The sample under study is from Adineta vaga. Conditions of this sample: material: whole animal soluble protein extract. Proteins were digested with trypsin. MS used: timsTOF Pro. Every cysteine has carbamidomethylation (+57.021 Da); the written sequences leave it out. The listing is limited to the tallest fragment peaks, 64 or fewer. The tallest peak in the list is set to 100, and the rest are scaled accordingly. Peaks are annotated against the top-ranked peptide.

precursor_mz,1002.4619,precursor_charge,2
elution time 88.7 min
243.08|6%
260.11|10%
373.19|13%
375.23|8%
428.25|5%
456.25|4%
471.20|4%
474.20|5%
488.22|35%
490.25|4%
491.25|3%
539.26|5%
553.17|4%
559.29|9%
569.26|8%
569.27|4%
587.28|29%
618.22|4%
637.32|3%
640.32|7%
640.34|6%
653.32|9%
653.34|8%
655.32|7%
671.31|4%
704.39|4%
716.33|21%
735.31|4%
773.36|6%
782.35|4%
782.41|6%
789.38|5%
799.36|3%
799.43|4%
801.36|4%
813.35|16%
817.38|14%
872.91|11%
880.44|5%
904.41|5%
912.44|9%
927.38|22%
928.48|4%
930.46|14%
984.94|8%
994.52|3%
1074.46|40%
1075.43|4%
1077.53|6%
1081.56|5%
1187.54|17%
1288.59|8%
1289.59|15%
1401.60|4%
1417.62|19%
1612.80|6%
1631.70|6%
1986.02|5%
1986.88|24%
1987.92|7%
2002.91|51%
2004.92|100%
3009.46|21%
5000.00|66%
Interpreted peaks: 375.23 [y(3) +LDK], 490.25 [y(4) +D], 653.32 [y(5) +Y], 813.35 [y(6) +C], 927.38 [y(7) +N], 1074.46 [y(8) +F], 1187.54 [y(9) +L], 1288.59 [y(10) +T], 1417.62 [y(11) +E], 1631.70 [y(13) +DV], 872.91 [y(14)^2+ +L], 260.11 [b(2) +MQ], 373.19 [b(3) +L], 488.22 [b(4) +D], 587.28 [b(5) +V], 716.33 [b(6) +E], 817.38 [b(7) +T], 930.46 [b(8) +L], 1077.53 [b(9) +F], 243.08 [b(2)-NH3], 471.20 [b(4)-NH3], 569.27 [b(5)-H2O], 799.36 [b(7)-H2O], 912.44 [b(8)-H2O], 559.29 [a(5)], 789.38 [a(7)], 456.25 [internal QLDV], 491.25 [internal ETLF], 553.17 [internal NCYD]
Proposed sequence: MQLDVETLFNCYDLDK
How sure: very high, 99%
Modifications: only the fixed ones
Calculated mass: 2002.9016 Da
Error: +3.8 ppm
Matched intensity: 46%
Cleavages seen: 12 of 15
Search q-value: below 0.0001
Observed mass: 2002.909 Da